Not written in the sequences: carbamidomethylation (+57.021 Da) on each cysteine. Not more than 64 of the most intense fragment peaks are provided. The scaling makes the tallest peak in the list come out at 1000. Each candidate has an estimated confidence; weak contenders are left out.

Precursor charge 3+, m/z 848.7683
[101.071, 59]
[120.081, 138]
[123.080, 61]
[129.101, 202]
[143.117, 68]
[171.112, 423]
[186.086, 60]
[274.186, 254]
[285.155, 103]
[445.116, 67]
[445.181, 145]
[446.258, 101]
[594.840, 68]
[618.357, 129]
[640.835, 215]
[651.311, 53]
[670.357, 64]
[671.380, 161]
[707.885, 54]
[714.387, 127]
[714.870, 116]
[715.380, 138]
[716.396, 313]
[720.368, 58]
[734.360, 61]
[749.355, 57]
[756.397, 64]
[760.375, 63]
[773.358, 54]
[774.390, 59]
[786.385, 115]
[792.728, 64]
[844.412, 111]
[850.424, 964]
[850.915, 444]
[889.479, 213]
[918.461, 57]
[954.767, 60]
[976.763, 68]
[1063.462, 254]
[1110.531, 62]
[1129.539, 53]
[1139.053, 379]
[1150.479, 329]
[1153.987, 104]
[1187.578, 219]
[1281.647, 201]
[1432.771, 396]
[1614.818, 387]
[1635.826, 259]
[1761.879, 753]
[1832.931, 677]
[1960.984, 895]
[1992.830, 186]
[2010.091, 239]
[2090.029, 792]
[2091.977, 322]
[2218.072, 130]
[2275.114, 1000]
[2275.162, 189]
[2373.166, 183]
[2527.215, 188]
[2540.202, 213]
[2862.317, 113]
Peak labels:
ion	m/z
imm Q	101.07
imm F	120.08
a2	143.12
b2	171.11
int GQ	186.09
y2	274.19
int VGQ	285.16
y6-17	670.36
y14^2+	714.87
y22-17^2+	1129.54
y23^2+	1187.58
y16	1614.82
y17	1761.88
y18	1832.93
y19	1960.98
y20	2090.03
y21	2218.07
y22	2275.11
Suggested sequence: VAVGQEQAFSVNTRGAGGQGQLDVR (very likely)
Modifications: none
Chemical formula: C106H174N36O37
Matched intensity: 44%
Precursor neutral mass: 2543.283 Da

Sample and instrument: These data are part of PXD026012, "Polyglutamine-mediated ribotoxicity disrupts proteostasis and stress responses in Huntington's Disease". Species in the dataset: Homo sapiens and Mus musculus. Sample conditions: method: HCD, Orbitrap MS/MS peak list (MaxQuant). Proteins were subjected to digestion with trypsin. The peak lists were processed by MaxQuant, which moves fragments of known charge to their 1+ m/z.